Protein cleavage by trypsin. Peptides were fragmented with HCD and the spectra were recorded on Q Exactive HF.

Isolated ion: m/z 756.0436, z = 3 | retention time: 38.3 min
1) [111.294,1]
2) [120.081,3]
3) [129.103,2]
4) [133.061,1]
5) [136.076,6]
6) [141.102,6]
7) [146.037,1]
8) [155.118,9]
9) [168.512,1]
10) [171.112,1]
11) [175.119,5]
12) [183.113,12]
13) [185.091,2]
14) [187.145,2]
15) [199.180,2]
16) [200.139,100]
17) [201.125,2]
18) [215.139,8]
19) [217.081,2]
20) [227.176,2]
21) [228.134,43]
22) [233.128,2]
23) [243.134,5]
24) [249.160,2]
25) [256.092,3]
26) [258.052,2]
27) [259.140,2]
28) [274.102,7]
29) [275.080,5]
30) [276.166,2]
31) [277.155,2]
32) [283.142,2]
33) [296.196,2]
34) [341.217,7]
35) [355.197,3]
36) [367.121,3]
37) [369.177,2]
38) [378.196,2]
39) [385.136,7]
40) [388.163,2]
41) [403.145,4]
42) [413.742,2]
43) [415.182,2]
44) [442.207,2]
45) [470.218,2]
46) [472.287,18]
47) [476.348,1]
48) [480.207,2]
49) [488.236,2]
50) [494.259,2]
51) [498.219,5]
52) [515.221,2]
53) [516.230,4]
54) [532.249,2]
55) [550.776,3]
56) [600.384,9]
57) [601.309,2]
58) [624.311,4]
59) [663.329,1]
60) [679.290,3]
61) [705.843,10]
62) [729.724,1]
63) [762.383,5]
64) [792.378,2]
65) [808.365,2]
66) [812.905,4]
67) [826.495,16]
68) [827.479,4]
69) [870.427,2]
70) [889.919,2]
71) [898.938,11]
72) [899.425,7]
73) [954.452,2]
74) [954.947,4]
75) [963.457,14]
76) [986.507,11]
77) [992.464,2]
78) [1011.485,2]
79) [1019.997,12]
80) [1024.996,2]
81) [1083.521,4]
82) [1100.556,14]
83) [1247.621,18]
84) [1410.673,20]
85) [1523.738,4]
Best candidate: unassigned